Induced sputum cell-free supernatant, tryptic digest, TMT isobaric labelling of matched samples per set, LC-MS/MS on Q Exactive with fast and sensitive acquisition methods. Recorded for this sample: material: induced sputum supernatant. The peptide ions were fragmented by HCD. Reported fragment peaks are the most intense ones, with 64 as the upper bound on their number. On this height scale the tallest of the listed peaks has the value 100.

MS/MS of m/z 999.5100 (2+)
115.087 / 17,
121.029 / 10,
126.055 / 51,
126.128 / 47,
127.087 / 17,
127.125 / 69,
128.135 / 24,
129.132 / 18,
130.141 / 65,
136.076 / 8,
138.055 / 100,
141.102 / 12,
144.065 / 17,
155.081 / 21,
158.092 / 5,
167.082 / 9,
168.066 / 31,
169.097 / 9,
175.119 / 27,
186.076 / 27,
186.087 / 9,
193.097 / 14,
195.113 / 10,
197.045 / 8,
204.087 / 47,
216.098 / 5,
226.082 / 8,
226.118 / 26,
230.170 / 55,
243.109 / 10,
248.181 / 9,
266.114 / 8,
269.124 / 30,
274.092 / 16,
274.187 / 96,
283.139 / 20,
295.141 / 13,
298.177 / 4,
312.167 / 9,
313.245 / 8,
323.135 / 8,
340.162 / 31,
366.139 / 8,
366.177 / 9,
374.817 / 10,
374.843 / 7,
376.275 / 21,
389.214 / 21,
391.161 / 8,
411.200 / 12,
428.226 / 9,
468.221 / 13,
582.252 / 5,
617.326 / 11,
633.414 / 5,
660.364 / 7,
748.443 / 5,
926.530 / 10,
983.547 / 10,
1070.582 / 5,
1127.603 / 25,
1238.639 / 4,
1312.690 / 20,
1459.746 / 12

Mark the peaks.
175.119: y1+ +R
274.187: y2+ +V
389.214: y3+ +D
617.326: y5+ +LD
926.530: y8+ +PIV
983.547: y9+ +G
1070.582: y10+ +S
1127.603: y11+ +G
1312.690: y13+ +GQ
1459.746: y14+ +F
169.097: b2+ +AP
226.118: b3+ +G
340.162: b4+ +N
411.200: b5+ +A
158.092: y1-NH3+
1238.639: y12-NH3+
323.135: b4-NH3+
141.102: a2+
312.167: a4+
243.109: int(GNA)
269.124: int(PGN)
468.221: int(PGNAQ)

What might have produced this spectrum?
APGNAQFGQGSGPIVLDDVR, 99%

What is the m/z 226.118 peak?
m/z: 226.118 | Ion: b3+ | Description: the first 3 residues (APG), charge 1+